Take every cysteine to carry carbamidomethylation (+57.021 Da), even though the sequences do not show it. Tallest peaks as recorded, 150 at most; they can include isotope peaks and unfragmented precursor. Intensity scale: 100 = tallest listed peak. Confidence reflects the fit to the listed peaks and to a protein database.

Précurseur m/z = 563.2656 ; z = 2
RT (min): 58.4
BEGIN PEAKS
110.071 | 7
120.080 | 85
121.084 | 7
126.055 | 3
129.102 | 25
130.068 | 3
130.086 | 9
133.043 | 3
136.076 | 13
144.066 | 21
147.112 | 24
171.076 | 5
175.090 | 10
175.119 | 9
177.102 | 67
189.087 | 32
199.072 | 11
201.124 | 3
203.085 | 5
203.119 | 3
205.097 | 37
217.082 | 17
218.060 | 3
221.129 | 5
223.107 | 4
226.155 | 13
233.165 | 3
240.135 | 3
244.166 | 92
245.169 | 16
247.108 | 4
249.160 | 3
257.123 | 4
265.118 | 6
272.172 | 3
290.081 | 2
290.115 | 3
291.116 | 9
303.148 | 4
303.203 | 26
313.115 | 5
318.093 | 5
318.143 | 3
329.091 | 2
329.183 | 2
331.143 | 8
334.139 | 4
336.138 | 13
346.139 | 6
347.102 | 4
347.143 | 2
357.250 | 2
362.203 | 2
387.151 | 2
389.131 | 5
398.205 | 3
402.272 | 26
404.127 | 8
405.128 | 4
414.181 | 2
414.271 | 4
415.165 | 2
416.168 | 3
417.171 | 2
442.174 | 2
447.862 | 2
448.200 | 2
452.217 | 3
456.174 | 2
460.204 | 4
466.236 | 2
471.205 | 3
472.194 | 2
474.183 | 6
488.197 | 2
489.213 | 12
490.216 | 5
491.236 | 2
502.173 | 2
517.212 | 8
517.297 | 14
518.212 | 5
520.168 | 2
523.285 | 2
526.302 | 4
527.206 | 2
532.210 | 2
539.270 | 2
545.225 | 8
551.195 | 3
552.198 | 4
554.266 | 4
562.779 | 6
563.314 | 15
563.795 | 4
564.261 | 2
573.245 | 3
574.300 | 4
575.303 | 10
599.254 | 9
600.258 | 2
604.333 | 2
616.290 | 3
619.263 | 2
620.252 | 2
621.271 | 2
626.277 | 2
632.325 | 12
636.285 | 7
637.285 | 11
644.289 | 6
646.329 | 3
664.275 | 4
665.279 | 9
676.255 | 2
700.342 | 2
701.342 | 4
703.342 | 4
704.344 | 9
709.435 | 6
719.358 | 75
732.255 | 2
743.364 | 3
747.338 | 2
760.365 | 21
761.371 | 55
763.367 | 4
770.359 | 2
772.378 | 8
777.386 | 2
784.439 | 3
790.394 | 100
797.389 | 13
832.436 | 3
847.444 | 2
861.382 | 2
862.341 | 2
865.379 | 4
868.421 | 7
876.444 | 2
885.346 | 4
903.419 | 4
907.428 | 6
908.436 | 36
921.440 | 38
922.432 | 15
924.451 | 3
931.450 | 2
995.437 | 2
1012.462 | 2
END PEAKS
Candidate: GFMASDDVGVK (high, 99%)
Mods: none
Formula: C48H76N12O17S
Bond coverage: 8 of 10
Measured neutral mass: 1124.517 Da
Stretches of unproven order: G1-F2, G9-V10
Identified fragments:
y1: 147.112
y3: 303.203
y4: 402.272
y5: 517.297
y6: 632.325
y7: 719.358
y8: 790.394
y9: 921.440
b2: 205.097
b3: 336.138
y1-H2O: 129.102
y1-NH3: 130.086
y7-H2O: 701.342
y8-H2O: 772.378
y9-H2O: 903.419
y9-H2O^2: 452.217
b9-H2O: 862.341
a2: 177.102
p-H2O^2: 554.266
MA-CO internal: 175.090
MA internal: 203.085
MAS internal: 290.115
SDD internal: 318.093
DDVG internal: 387.151
ASDD internal: 389.131
Imm-F: 120.080
Imm-F isotope: 121.084
Probably mixed in: DTFGECGIPK [z=2] - b2 217.082, y2 244.166, y3 357.250, y4 414.271, y5 574.300, y6 703.342, y7 760.365, y8 907.428

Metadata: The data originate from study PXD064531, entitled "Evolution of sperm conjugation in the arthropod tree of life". Sample conditions: organism: Cuerna striata; material: spermatostyles (pooled from several males); extract: SDS-PAGE gel slice, in-gel tryptic digest; fraction: gel slice 2. Digest: trypsin. Measured on Orbitrap Fusion Lumos.